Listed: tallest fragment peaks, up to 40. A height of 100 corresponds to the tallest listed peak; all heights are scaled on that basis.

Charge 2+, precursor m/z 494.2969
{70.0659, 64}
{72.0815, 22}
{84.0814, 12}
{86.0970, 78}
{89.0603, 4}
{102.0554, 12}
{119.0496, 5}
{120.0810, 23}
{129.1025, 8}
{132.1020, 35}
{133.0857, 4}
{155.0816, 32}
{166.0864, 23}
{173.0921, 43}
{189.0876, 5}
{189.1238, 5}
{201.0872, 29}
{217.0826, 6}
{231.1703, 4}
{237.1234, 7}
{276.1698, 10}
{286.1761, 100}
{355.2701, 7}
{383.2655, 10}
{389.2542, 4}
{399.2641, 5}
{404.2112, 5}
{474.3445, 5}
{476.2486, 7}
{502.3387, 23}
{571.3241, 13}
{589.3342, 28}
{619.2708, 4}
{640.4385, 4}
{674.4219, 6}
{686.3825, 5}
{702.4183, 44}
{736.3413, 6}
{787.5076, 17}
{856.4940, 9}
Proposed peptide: AEFKLIPGL, very strong, 99%
PTMs: none; Matched intensity: 83%; Source protein: Short transient receptor potential channel 4-associated protein (TRPC4AP, Q8TEL6); Measured neutral mass: 986.579 Da; Order not shown by the fragments: A1-E2
Annotation: 70.0659 Imm-P; 84.0814 Imm-K-NH3; 86.0970 Imm-L/I; 102.0554 Imm-E; 120.0810 Imm-F; 132.1020 y1; 155.0816 int PG; 173.0921 a2; 189.1238 y2; 201.0872 b2; 276.1698 int FK; 286.1761 y3; 355.2701 int KLI; 389.2542 int FKL; 399.2641 y4; 476.2486 b4; 502.3387 int FKLI; 571.3241 b5-H2O; 589.3342 b5; 640.4385 y6; 674.4219 a6; 702.4183 b6; 787.5076 y7; 856.4940 b8

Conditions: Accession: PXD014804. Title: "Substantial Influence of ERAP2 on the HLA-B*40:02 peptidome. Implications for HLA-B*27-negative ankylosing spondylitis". The sample material stems from Homo sapiens. HLA class I peptides immunopurified from 1x10^9 cells with W6/32 antibody, eluted with 1% TFA, 5 kDa filtered; Reprosil C18-Aqua capillary column, 180 min 7-40% acetonitrile gradient, Q Exactive Plus data-dependent MS/MS. Recorded for this sample: strain: HMy2.C1R transfected with HLA-B*40:02; material: B lymphoblastoid cells; extract: HLA class I-bound peptides (W6/32 immunoaffinity, acid elution). No protease was added before measurement. Fragmentation was done with HCD.